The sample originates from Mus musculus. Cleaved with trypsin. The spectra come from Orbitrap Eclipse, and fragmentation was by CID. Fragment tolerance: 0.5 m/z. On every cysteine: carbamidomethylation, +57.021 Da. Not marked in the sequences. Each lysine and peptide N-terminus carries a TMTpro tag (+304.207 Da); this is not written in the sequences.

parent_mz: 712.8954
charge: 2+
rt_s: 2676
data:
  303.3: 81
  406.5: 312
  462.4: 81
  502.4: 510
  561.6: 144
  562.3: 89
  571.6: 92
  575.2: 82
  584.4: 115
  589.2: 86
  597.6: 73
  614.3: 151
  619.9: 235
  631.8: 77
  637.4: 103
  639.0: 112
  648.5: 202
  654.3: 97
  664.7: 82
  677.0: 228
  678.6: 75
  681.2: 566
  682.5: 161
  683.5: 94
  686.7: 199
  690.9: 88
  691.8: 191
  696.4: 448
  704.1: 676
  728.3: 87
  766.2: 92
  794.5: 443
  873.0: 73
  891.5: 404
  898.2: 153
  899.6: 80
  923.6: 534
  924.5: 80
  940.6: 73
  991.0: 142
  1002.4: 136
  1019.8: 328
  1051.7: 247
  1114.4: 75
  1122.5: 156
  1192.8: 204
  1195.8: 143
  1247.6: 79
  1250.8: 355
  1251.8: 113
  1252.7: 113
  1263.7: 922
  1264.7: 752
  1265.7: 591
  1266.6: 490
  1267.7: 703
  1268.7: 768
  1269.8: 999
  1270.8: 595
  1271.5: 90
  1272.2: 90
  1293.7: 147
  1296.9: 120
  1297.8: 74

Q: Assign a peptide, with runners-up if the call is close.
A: {"TQFLEQAQR": "near certain, 99%"}

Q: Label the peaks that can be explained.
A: 303.3 y2 +QR | 502.4 y4 +QA | 891.5 y7 +FLE | 1019.8 y8 +Q | 406.5 b1 +T | 794.5 b4 +QFL | 923.6 b5 +E | 1051.7 b6 +Q | 1122.5 b7 +A | 1250.8 b8 +Q | 614.3 y5-NH3 | 704.1 parent-H2O 2+ | 924.5 b5 isotope | 1251.8 b8 isotope

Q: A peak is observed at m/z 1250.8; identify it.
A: At m/z 1250.8 the ion is b8, which denotes the first 8 residues (TQFLEQAQ), charge 1+.

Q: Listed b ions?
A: b1, b4, b5, b6, b7 and b8.

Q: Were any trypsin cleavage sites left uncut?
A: No.